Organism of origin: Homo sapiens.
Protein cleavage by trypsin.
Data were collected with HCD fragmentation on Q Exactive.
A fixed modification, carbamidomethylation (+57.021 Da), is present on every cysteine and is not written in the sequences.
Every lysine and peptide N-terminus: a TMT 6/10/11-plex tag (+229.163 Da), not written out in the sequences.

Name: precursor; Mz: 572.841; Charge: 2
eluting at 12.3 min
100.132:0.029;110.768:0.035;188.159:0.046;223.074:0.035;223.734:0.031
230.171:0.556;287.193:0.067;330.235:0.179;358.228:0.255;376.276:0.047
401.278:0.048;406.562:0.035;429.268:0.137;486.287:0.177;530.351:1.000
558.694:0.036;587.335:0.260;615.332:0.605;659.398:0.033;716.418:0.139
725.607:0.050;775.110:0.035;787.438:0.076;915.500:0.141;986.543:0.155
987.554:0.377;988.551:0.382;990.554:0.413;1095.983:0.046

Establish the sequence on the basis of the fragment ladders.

Precursor neutral mass is 1143.667 Da (m/z 572.841, charge state 2+).

y series, read from the C-terminus, beginning at water plus a proton (19.018):
y1 376.276: +357.258 = K(+229.16)
y3 530.351: +154.075 = a gap that could be G + P
y4 659.398: +129.047 = E
y5 716.418: +57.020 = G
Whole peptide (MH+) minus the last y ion: 428.26 = a gap that could be A + Q, after taking off the terminal +229.16

b ladder as read from the N-terminus, with a proton (1.007) as the base:
b1 287.193: +286.186 = G with the terminal +229.16
b2 358.228: +71.035 = A
b3 429.268: +71.040 = A
b4 486.287: +57.019 = G
b5 615.332: +129.045 = E
Last b -> MH+ - H2O (whole peptide): 511.33 = a gap (residues unknown)

These singly charged ions give only part of the sequence: GAAGE<154.075>K.

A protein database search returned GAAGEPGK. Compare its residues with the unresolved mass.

PG weighs 154.074, for the gap of 154.075.
The whole peptide comes to 1143.665 Da, against 1143.667 measured.

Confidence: firm
Fragment matches: {"y3": 530.351, "b5": 615.332, "whole tag": 230.171, "a5": 587.335, "b2": 358.228, "a2": 330.235, "b4": 486.287, "y5": 716.418, "b3": 429.268, "b1": 287.193, "y1": 376.276, "y4": 659.398}